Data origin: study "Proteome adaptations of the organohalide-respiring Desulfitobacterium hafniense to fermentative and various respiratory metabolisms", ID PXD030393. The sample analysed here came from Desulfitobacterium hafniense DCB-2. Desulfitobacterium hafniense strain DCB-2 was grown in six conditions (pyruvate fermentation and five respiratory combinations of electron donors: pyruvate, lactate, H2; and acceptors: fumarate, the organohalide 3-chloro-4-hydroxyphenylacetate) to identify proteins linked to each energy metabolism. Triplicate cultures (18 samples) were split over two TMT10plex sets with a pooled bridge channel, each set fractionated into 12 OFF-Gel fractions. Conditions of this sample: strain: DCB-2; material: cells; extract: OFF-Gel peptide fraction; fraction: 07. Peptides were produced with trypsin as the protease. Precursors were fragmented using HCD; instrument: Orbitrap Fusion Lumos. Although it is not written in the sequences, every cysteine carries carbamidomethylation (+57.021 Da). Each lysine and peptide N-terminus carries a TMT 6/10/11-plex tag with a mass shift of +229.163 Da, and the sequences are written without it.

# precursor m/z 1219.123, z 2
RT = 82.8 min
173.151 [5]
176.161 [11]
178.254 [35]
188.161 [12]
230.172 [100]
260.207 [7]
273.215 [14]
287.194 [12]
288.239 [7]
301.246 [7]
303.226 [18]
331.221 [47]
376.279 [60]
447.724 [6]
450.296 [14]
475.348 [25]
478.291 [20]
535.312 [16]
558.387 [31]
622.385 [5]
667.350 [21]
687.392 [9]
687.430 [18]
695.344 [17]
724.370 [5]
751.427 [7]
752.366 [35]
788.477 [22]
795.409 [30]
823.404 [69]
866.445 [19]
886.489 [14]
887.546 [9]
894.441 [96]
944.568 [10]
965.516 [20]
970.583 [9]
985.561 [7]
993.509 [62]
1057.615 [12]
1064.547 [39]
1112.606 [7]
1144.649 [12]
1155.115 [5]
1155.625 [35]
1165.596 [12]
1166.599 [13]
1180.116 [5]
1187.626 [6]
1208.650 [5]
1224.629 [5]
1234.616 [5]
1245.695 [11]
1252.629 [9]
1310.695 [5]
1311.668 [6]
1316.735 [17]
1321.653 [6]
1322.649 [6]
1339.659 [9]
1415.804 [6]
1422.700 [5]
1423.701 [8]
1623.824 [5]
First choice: TFGCGAAVATSSM(ox)VTEM(ox)VK
Chance of being right: 0.99
Elemental formula: C97[13C]8H175N23[15N]2O34S3
Calculated monoisotopic mass: 2436.2105 Da
Share of listed intensity explained: 75%
Protein: FeS cluster assembly scaffold protein NifU (Dhaf_3580, B8FQR0)
Neutral mass: 2436.231 Da
Assignments: 230.172: whole tag, 303.226: a1+, 331.221: b1+, 376.279: y1+, 450.296: a2+, 475.348: y2+, 478.291: b2+, 535.312: b3+, 558.387: y3-CH4SO+, 622.385: y3+, 667.350: a4+, 687.430: y4-CH4SO+, 695.344: b4+, 724.370: a5+, 751.427: y4+, 752.366: b5+, 788.477: y5-CH4SO+, 795.409: a6+, 823.404: b6+, 866.445: a7+, 887.546: y6-CH4SO+, 894.441: b7+, 965.516: a8+, 993.509: b8+, 1064.547: b9+, 1165.596: b10+, 1166.599: b10+ M+1, 1208.650: y9-CH4SO+, 1224.629: a11+, 1234.616: b11-H2O+, 1252.629: b11+, 1311.668: a12+, 1321.653: b12-H2O+, 1322.649: b12-H2O+ M+1, 1339.659: b12+, 1422.700: b13-CH4SO+, 1423.701: b13-CH4SO+ M+1